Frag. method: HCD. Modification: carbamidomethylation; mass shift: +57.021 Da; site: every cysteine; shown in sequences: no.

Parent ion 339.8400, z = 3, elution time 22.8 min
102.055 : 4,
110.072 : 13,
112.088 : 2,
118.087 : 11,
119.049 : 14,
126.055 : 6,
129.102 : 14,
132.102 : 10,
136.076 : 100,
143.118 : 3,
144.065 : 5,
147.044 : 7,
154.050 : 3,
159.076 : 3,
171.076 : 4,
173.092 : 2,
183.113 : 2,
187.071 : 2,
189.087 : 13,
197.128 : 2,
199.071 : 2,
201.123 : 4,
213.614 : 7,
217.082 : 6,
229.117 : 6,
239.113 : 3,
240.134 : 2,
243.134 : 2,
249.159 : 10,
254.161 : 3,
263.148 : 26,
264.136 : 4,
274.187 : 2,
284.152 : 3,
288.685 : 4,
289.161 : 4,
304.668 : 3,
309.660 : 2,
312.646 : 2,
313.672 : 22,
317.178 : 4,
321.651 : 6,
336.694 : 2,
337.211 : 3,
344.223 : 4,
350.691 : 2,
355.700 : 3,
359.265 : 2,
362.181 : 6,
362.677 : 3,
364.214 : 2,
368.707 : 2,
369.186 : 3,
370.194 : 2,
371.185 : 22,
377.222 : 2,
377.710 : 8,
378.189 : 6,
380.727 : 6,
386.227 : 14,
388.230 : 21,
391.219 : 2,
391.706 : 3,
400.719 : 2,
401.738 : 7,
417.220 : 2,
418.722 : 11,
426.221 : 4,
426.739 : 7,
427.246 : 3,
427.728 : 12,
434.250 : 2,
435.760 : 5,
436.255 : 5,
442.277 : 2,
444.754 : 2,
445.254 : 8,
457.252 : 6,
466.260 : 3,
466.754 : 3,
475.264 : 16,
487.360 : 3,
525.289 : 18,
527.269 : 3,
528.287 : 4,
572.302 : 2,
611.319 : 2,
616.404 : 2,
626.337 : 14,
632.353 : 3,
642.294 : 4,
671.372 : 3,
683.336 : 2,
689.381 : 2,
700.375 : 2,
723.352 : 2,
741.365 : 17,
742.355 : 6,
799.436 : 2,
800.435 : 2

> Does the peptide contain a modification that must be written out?
The answer is no.

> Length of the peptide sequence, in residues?
The peptide is 8 residues long.

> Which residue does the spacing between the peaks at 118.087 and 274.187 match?
Here the gap is 156.100, a match for arginine (R) with its residue mass of 156.101.

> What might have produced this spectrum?
YIDTHNRV (90%)

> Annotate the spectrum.
y(1) = 118.087, y(2) = 274.187, y(3) = 388.230, y(4) = 525.289, y(4)^2 = 263.148, y(5) = 626.337, y(5)^2 = 313.672, y(6) = 741.365, y(6)^2 = 371.185, y(7)^2 = 427.728, y(5)-H2O^2 = 304.668, y(6)-H2O = 723.352, y(6)-H2O^2 = 362.181, y(7)-H2O^2 = 418.722, a(2) = 249.159, internal-DT-CO = 189.087, internal-DT-H2O = 199.071, internal-ID-CO = 201.123, internal-DT = 217.082, internal-ID = 229.117, internal-TH = 239.113, imm H = 110.072, imm R-NH3 = 112.088, imm Y = 136.076

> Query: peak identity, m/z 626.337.
Peak at m/z 626.337, assigned y(5): the last 5 residues (THNRV), charge 1+.

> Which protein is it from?
Serine/threonine-protein kinase PLK2 (PLK2, Q9NYY3), residues 381 to 388.

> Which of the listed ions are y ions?
y1, y2, y3, y4, y5, y6 and y7.